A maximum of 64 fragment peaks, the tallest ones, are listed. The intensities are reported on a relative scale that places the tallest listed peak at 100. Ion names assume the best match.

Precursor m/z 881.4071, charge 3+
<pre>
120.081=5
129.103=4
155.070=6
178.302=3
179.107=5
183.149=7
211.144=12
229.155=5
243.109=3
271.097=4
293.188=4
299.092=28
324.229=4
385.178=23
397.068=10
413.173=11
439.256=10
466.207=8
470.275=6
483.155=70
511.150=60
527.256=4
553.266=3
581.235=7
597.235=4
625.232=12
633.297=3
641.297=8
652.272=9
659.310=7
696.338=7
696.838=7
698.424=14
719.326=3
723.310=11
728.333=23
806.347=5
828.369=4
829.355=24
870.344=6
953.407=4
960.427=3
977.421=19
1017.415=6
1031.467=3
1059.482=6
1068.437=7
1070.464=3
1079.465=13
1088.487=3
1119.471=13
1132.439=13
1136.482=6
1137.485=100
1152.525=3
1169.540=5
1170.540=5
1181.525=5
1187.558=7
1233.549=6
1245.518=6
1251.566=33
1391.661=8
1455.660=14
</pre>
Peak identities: none made
Likeliest peptide: no peptide assigned

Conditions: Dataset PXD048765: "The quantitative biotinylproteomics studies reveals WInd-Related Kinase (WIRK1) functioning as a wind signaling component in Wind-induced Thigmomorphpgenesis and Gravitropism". This sample is of Arabidopsis thaliana origin. The sample: material: aerial parts; treatment: wind 4 m/s for 5 min; genotype: MKK1-TurboID transgenic. Data were collected on Orbitrap Fusion Lumos.